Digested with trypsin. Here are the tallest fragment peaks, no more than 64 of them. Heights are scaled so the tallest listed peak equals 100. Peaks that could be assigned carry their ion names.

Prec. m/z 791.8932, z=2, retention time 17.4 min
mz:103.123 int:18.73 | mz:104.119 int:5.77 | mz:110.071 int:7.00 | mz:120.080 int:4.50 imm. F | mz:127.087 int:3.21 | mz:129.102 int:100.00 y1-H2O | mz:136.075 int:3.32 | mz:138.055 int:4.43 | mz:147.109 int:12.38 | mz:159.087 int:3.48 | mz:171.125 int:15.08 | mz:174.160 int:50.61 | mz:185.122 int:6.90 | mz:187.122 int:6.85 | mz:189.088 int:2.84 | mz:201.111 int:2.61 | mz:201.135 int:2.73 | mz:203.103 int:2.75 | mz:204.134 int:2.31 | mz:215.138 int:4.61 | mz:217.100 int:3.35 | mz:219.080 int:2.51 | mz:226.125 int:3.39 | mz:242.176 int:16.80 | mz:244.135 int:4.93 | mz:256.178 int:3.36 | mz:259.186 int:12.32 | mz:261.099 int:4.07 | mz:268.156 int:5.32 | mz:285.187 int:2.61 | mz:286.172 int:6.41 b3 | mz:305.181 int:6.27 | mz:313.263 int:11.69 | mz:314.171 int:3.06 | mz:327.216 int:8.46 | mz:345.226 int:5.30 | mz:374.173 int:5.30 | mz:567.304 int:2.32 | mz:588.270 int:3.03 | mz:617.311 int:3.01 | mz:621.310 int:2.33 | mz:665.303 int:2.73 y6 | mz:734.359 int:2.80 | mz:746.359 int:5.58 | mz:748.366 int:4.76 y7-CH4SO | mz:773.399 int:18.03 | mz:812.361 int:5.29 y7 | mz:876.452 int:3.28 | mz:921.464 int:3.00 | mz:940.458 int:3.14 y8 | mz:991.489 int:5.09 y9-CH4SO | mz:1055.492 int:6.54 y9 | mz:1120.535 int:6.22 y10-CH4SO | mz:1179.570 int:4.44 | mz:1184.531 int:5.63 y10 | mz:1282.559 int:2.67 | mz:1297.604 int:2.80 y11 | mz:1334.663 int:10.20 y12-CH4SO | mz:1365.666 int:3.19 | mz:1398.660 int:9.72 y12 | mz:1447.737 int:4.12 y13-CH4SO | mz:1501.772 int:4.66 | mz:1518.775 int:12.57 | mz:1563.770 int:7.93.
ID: AITLEDKFENM[Oxidation]GAK
Posterior probability: 90%
Runners-up: none in contention
Formula: C68H111N17O24S | Mass error: +0.6 ppm | Share of listed intensity explained: 35% | Backbone bonds with an ion: 7 of 13 | Residues whose order the peaks leave open: A1-I2, E9-K14